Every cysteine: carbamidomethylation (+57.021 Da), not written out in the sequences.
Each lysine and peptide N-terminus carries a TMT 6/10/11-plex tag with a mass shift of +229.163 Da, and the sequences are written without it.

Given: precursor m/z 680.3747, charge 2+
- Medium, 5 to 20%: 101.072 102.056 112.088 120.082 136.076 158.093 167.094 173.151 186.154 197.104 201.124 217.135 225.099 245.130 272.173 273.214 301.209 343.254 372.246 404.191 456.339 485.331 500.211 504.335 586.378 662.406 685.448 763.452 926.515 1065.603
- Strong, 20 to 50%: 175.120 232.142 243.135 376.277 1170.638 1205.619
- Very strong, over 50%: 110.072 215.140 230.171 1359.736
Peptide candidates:
1. AALTVVGDGDGR: 99%
Elemental formula: C54[13C]4H99N16[15N]O20; Calculated monoisotopic mass: 1358.7357 Da; Measured neutral mass: 1358.735 Da; Cleavage: one end was not made by the enzyme; Residues the ladder does not order: V6-D8, G9-D10
Fragment assignments: {"112.088": "immonium R-NH3", "158.093": "y1-NH3", "175.120": "y1", "230.171": "intact tag", "232.142": "y2", "273.214": "a1", "301.209": "b1", "372.246": "b2", "404.191": "y4", "485.331": "b3", "586.378": "b4", "685.448": "b5"}

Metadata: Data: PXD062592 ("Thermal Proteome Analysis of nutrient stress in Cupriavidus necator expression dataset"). The sample material stems from Cupriavidus necator H16. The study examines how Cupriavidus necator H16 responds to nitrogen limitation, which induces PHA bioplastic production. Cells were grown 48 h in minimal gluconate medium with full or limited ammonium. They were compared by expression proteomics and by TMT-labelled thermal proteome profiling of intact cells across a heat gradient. Experimental condition: strain: H16; material: cells. Protein cleavage by trypsin. Acquisition instrument: Q Exactive. Peaks come from MaxQuant's processed lists, in which most multiply charged fragments are given as 1+.